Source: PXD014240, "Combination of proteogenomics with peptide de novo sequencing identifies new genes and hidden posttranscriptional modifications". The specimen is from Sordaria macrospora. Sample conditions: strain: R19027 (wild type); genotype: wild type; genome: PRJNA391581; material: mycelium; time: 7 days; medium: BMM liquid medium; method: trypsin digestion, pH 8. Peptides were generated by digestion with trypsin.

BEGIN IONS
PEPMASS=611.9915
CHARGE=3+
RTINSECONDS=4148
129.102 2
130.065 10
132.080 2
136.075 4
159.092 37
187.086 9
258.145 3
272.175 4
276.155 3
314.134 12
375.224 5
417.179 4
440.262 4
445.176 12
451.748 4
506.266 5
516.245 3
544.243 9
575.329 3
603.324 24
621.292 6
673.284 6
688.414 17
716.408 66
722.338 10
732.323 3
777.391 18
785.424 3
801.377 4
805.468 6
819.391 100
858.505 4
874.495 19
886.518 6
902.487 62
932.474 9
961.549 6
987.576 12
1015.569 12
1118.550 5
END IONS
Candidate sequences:
- SRPVYIWLPTDMVEK - 0.99
Formula: C85H132N20O23S
Monoisotopic mass: 1832.9495 Da
Share of listed intensity explained: 85%
Species: Sordaria macrospora
Order not shown by the fragments: S1-V4, E14-K15
Annotation:
* 276.155 = y2
* 375.224 = y3
* 506.266 = y4
* 621.292 = y5
* 722.338 = y6
* 819.391 = y7
* 932.474 = y8
* 1118.550 = y9
* 440.262 = b4
* 603.324 = b5
* 716.408 = b6
* 902.487 = b7
* 451.748 = b7^2
* 1015.569 = b8
* 129.102 = y1-H2O
* 258.145 = y2-H2O
* 801.377 = y7-H2O
* 575.329 = a5
* 688.414 = a6
* 874.495 = a7
* 987.576 = a8
* 314.134 = int PTD
* 445.176 = int PTDM
* 544.243 = int PTDMV
* 673.284 = int PTDMVE
* 136.075 = imm(Y)
* 159.092 = imm(W)